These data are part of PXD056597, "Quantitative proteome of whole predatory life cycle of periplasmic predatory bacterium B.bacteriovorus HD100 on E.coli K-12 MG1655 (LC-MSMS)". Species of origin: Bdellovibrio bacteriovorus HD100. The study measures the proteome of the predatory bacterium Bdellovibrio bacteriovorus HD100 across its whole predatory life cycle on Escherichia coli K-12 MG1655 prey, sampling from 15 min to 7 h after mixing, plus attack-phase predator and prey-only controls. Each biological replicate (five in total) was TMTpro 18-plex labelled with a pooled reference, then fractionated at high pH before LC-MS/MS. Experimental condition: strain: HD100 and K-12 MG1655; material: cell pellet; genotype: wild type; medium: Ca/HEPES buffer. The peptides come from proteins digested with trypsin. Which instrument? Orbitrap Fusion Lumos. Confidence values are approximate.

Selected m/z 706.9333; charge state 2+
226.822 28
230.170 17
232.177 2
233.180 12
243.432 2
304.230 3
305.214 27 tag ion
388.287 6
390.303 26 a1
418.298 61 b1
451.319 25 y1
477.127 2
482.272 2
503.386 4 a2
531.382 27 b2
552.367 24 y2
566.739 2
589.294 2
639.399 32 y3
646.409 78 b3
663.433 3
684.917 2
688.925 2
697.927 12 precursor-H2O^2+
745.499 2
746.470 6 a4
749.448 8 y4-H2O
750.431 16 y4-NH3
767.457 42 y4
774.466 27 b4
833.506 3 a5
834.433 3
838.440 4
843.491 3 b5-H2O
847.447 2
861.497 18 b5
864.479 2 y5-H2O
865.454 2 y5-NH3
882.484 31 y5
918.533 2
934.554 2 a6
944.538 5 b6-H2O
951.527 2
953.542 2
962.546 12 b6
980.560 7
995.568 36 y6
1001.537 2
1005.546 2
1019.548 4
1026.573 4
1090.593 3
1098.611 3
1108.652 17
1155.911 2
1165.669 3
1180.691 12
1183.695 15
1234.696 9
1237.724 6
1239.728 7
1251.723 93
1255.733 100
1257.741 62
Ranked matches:
1. (tmtpro)-LLDQSTK(tmtpro) - secure, 99%
Calculated mass: 1411.8532 Da
Precursor mass error: -0.8 ppm
Share of listed intensity explained: 54%
Bonds covered: 6 of 6
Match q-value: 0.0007